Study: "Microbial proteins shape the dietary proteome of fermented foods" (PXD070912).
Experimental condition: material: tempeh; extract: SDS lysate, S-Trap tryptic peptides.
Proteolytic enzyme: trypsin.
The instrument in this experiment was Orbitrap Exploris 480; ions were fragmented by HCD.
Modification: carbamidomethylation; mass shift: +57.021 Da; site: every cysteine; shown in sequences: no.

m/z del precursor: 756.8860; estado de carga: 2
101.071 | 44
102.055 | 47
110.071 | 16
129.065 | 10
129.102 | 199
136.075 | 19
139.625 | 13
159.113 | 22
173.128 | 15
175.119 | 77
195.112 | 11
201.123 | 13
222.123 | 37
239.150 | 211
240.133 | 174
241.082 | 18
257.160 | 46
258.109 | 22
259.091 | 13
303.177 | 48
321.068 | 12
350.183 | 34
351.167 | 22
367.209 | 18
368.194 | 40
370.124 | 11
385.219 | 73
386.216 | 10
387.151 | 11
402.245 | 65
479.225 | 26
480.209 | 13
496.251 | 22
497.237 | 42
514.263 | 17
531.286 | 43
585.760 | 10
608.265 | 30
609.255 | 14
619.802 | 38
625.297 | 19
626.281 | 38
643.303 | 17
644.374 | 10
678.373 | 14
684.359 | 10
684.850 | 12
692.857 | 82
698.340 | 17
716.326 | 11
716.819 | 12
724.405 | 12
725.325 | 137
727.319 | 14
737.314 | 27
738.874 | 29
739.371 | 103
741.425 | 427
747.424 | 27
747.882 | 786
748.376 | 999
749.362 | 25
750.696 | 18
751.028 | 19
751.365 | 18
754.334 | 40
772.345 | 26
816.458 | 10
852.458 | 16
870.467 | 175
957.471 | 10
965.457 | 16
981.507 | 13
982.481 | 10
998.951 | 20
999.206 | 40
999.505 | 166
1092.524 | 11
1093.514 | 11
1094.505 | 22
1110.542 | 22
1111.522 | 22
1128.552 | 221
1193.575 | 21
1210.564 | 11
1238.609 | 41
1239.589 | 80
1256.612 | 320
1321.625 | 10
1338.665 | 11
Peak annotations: a1 (101.071); immonium E (102.055); y1 (175.119); b2-H2O (239.150); b2-NH3 (240.133); EE-H2O internal (241.082); b2 (257.160); QE internal (258.109); EE internal (259.091); y2 (303.177); b3-H2O (367.209); b3-NH3 (368.194); b3 (385.219); QEE internal (387.151); y3 (402.245); b4-H2O (496.251); b4-NH3 (497.237); b4 (514.263); y4 (531.286); y10-H2O++ (619.802); b5-H2O (625.297); b5-NH3 (626.281); b5 (643.303); y5 (644.374); y11++ (692.857); y6-NH3 (724.405); y6 (741.425); precursor-H2O++ (747.882); precursor-NH3++ (748.376); b6-H2O (754.334); b6 (772.345); y7-H2O (852.458); y7 (870.467); b8-NH3 (965.457); y8-H2O (981.507); b8 (982.481); y8 (999.505); b9-H2O (1093.514); b9-NH3 (1094.505); y9-H2O (1110.542); b9 (1111.522); y9 (1128.552); b10-NH3 (1193.575); y10-H2O (1238.609); y10-NH3 (1239.589); y10 (1256.612); b11-NH3 (1321.625); b11 (1338.665)
Peptide call: QKQEEEPLEVQR
Certainty: firm
Other contenders: none close
Modifications: none; Calculated mass: 1511.7580 Da; Mass error: -0.4 ppm; Cleavages seen: 11 of 11; Measured neutral mass: 1511.757 Da; Residues whose order the peaks leave open: none